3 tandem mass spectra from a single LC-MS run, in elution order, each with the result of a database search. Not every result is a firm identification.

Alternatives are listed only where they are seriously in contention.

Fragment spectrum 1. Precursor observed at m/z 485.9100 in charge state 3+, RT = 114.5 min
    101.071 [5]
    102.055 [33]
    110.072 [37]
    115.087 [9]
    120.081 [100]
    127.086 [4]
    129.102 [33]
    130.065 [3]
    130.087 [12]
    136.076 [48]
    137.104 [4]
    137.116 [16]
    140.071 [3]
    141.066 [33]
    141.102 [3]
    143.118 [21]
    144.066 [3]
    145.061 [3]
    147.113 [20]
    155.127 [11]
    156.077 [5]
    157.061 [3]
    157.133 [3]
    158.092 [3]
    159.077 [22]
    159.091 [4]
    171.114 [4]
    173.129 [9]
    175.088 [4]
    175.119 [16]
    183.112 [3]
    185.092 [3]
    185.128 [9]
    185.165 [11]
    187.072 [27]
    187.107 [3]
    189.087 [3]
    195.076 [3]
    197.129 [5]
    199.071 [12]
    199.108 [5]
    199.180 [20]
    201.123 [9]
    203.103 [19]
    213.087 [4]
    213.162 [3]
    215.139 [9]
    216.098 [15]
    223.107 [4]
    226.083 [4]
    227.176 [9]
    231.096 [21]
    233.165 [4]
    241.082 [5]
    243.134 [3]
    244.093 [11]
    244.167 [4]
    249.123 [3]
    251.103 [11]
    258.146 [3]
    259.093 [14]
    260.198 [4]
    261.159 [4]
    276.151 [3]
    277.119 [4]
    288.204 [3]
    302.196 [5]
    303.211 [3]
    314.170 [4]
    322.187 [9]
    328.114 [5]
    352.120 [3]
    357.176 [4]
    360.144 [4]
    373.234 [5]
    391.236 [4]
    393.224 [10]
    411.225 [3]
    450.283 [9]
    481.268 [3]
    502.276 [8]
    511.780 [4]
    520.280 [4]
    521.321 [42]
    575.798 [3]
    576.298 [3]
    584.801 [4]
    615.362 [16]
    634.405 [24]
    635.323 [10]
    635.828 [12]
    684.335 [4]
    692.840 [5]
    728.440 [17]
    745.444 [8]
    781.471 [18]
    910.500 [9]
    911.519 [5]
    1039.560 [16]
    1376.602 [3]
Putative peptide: ADTEEEFLAFRK
ID confidence: very high
Matched peaks: imm(F) 120.081 | y4 521.321 | imm(E) 102.055 | y1-H2O 129.102 | b2 187.072 | y5 634.405 | a2 159.077 | y1 147.113 | y6 781.471 | y8 1039.560 | y1-NH3 130.087 | y10²⁺ isotope 635.828 | y10²⁺ 635.323 | y7 910.500 | y3 450.283 | y11²⁺ 692.840 | y6²⁺ 391.236 | y11-NH3²⁺ 684.335 | y4²⁺ 261.159 | y8²⁺ 520.280 | y9²⁺ 584.801 | y9-NH3²⁺ 576.298 | y9-H2O²⁺ 575.798 | y2 303.211

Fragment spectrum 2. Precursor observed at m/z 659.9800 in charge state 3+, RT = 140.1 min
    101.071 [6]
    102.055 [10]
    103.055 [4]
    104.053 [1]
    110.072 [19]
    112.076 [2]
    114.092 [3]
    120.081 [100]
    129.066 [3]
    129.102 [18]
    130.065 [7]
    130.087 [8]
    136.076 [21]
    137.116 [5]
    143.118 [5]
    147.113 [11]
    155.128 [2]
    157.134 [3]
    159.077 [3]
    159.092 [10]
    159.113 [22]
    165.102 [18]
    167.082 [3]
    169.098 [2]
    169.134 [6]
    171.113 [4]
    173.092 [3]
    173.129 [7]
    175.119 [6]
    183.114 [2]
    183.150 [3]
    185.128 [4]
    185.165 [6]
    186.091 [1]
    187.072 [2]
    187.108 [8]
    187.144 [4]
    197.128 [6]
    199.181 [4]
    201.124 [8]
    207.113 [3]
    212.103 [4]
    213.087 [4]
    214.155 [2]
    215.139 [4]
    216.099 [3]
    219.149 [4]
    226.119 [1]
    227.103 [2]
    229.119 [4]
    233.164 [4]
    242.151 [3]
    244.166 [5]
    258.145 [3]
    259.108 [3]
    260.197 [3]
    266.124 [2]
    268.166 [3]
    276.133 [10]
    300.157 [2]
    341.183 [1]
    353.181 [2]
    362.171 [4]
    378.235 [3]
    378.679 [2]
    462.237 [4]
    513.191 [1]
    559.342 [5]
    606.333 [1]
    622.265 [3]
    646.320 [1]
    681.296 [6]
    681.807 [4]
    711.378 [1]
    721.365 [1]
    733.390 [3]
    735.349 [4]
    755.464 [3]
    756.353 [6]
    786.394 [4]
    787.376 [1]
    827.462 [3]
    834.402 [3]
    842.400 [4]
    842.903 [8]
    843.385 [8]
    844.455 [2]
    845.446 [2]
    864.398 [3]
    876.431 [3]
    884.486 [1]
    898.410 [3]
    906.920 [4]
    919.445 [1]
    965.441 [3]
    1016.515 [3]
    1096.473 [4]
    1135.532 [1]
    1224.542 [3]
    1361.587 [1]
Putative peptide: FQQ[Deamidated]LVHQMTELC[Carbamidomethyl]WEK
ID confidence: moderate
Other contenders: FQQLVHQMTELC[Carbamidomethyl]WEK selected as M+1 [very low]
Either deamidation, or the instrument picked a heavier isotope.
Matched peaks (first sequence): imm(F) 120.081 | imm(H) 110.072 | y1-H2O 129.102 | y1 147.113 | imm(W) 159.092 | imm(E) 102.055 | b2 276.133 | y1-NH3 130.087 | y13-H2O²⁺ 842.903 | b13-NH3²⁺ 843.385 | imm(Q) 101.071 | y10²⁺ 681.296 | y14-H2O²⁺ 906.920 | y5 735.349 | y8 1096.473 | y3 462.237 | y6 864.398 | b2-NH3 259.108 | y9 1224.542 | y2-H2O 258.145 | y7 965.441 | y4 622.265 | imm(M) 104.053 | y10 1361.587 | y12²⁺ 787.376

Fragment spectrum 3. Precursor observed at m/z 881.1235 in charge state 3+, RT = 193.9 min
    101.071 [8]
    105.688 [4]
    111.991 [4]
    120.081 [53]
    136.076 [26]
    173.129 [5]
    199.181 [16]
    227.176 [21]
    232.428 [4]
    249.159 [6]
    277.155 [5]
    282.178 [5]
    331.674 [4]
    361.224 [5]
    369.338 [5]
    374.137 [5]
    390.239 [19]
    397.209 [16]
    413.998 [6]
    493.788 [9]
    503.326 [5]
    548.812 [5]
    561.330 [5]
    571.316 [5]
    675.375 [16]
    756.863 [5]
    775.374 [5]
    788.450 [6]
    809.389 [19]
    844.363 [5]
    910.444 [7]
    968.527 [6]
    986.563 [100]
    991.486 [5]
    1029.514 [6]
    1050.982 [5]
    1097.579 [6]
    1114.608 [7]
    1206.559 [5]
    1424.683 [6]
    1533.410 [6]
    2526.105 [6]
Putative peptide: ILYITPEM[Oxidation]AASSSFQPTLNSLVSR
ID confidence: high
Matched peaks: y9 986.563 | imm(F) 120.081 | imm(Y) 136.076 | b2 227.176 | b3 390.239 | a2 199.181 | y6 675.375 | y9²⁺ 493.788 | imm(Q) 101.071 | y10 1114.608 | y10-NH3 1097.579 | y7 788.450 | internal LY-CO 249.159 | internal LY 277.155 | internal PEM[Oxidation] 374.137 | b4 503.326 | y5 561.330 | y10-H2O²⁺ 548.812 | y3 361.224

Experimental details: Sample from Homo sapiens. The sample: material: formalin-fixed paraffin-embedded tumor tissue; clinical group: diffuse large B-cell lymphoma; mixed: patient tumor and super-SILAC cell line standard; extract: tryptic peptides, strong anion exchange fractionation. The proteins underwent trypsin digestion. MS2 fragmentation method: HCD.